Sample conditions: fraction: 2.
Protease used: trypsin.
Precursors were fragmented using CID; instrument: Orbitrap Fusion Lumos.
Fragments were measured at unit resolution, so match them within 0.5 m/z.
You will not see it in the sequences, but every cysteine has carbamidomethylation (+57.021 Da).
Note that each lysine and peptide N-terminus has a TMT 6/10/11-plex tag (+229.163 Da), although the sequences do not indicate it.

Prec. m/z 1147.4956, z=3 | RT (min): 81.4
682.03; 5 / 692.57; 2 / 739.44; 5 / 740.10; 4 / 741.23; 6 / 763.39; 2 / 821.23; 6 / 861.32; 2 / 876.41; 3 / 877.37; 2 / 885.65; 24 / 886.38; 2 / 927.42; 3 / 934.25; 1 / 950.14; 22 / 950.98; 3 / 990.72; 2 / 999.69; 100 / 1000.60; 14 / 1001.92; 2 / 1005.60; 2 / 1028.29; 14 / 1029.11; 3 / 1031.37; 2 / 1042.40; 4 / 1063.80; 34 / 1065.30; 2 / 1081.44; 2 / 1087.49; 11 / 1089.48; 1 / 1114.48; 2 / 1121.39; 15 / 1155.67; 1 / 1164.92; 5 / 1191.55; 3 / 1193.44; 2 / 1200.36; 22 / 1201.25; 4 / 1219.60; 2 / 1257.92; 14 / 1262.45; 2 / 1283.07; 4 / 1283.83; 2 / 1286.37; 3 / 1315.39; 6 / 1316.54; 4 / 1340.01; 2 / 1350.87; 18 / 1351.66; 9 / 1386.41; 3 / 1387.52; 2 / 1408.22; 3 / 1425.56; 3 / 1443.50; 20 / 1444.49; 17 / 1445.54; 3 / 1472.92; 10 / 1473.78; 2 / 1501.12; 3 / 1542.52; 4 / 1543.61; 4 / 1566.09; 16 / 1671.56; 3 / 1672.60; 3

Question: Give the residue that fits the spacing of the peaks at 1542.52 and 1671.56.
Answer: Difference 129.04, in line with glutamate (E) (residue mass 129.04).

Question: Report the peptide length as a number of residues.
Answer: 27 residues.

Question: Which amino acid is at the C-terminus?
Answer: It is tyrosine (Y).

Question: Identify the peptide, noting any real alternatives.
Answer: EDM(ox)AALEKDYEEVGADSADGEDEGEEY
Probability correct: 99%
Also possible: -

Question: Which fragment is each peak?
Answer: 741.23 is y6, 927.42 is y8, 1042.40 is y9, 1200.36 is y11, 1315.39 is y12, 1386.41 is y13, 1443.50 is y14, 1542.52 is y15, 1671.56 is y16, 1283.07 is y21++, 876.41 is b6, 682.03 is b8++, 739.44 is b9++, 885.65 is b11++, 950.14 is b12++, 999.69 is b13++, 1028.29 is b14++, 1063.80 is b15++, 1121.39 is b16++, 1257.92 is b19++, 1350.87 is b21++, 1408.22 is b22++, 1472.92 is b23++, 1501.12 is b24++, 1566.09 is b25++, 877.37 is b6 M+1, 1201.25 is y11 M+1, 1316.54 is y12 M+1, 1387.52 is y13 M+1, 1444.49 is y14 M+1, 1543.61 is y15 M+1, 1672.60 is y16 M+1